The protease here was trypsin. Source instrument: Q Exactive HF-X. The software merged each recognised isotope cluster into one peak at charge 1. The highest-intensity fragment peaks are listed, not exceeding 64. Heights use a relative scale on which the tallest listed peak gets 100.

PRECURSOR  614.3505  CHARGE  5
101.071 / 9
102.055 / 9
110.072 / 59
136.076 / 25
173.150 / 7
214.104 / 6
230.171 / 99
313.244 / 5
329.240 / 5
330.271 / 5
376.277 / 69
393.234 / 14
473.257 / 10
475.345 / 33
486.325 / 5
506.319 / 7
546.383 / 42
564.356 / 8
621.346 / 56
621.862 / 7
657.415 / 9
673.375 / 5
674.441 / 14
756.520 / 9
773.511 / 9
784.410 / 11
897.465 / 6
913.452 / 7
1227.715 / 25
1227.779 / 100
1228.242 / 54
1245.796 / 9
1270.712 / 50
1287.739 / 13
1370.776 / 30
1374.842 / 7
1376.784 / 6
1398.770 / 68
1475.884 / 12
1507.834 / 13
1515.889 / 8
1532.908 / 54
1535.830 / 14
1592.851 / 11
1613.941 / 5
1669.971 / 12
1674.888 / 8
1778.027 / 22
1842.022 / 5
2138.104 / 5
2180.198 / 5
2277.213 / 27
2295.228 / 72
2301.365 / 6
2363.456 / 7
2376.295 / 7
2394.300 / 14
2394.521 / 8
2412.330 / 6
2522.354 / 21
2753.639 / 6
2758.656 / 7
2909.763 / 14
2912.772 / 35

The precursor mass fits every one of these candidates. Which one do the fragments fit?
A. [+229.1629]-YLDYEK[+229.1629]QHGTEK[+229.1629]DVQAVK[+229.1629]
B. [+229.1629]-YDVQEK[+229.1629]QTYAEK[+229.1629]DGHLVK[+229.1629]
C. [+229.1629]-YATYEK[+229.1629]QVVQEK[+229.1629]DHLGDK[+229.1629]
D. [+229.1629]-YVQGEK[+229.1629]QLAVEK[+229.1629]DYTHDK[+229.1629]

A

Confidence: very strong
Peak identities: 101.07 is Q immonium | 102.06 is E immonium | 110.07 is H immonium | 136.08 is Y immonium | 230.17 is intact tag | 376.28 is y1 | 393.23 is b1 | 475.35 is y2 | 486.33 is internal-K[+229.1629]Q | 506.32 is b2 | 546.38 is y3 | 621.35 is b3 | 657.42 is y4-NH3 | 674.44 is y4 | 773.51 is y5 | 784.41 is b4 | 913.45 is b5 | 1227.78 is y7-H2O | 1245.80 is y7 | 1270.71 is b6 | 1370.78 is a7 | 1374.84 is y8 | 1398.77 is b7 | 1475.88 is y9 | 1507.83 is a8 | 1515.89 is y10-NH3 | 1532.91 is y10 | 1535.83 is b8 | 1592.85 is b9 | 1669.97 is y11 | 2180.20 is b12 | 2277.21 is b13-H2O | 2295.23 is b13 | 2376.30 is b14-H2O | 2394.30 is b14 | 2522.35 is b15